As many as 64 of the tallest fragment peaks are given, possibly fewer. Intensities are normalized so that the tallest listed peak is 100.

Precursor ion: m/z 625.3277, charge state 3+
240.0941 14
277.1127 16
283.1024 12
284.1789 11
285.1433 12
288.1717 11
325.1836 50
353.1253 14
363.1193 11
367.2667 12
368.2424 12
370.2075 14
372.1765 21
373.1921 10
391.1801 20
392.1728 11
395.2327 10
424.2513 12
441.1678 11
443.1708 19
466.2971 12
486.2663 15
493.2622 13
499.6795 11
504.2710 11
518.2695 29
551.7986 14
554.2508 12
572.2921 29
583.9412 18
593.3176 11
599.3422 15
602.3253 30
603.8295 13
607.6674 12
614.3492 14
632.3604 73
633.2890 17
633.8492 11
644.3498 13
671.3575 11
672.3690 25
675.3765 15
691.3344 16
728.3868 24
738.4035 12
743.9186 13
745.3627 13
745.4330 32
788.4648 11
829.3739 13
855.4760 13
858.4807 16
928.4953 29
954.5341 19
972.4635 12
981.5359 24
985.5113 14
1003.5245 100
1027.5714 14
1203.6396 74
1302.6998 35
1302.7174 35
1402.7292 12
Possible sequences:
  DSGQALVTVEEILKDEK | 99%
PTMs: none
Formula: C80H136N20O31
Monoisotopic mass: 1872.9680 Da
Mass error: -3.6 ppm
Fragment annotation:
240.0941 14 ?
277.1127 16 ?
283.1024 12 ?
284.1789 11 ?
285.1433 12 ?
288.1717 11 ?
325.1836 50 ?
353.1253 14 ?
363.1193 11 ?
367.2667 12 ?
368.2424 12 ?
370.2075 14 int(GQAL)
372.1765 21 int(EEI)
373.1921 10 ?
391.1801 20 y3
392.1728 11 ?
395.2327 10 ?
424.2513 12 ?
441.1678 11 b5-H2O
443.1708 19 ?
466.2971 12 ?
486.2663 15 ?
493.2622 13 y8-H2O^2+
499.6795 11 ?
504.2710 11 ?
518.2695 29 ?
551.7986 14 y9^2+
554.2508 12 b6-H2O
572.2921 29 ?
583.9412 18 ?
593.3176 11 y10-H2O^2+
599.3422 15 ?
602.3253 30 y10^2+
603.8295 13 ?
607.6674 12 ?
614.3492 14 y5-H2O
632.3604 73 y5
633.2890 17 ?
633.8492 11 ?
644.3498 13 ?
671.3575 11 ?
672.3690 25 ?
675.3765 15 ?
691.3344 16 ?
728.3868 24 ?
738.4035 12 ?
743.9186 13 y13^2+
745.3627 13 ?
745.4330 32 y6
788.4648 11 ?
829.3739 13 ?
855.4760 13 ?
858.4807 16 ?
928.4953 29 ?
954.5341 19 ?
972.4635 12 ?
981.5359 24 ?
985.5113 14 y8-H2O
1003.5245 100 y8
1027.5714 14 ?
1203.6396 74 y10
1302.6998 35 ?
1302.7174 35 y11
1402.7292 12 ?

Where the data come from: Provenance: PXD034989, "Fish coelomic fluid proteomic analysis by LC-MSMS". The proteins were cleaved with trypsin. Data were collected on timsTOF Pro.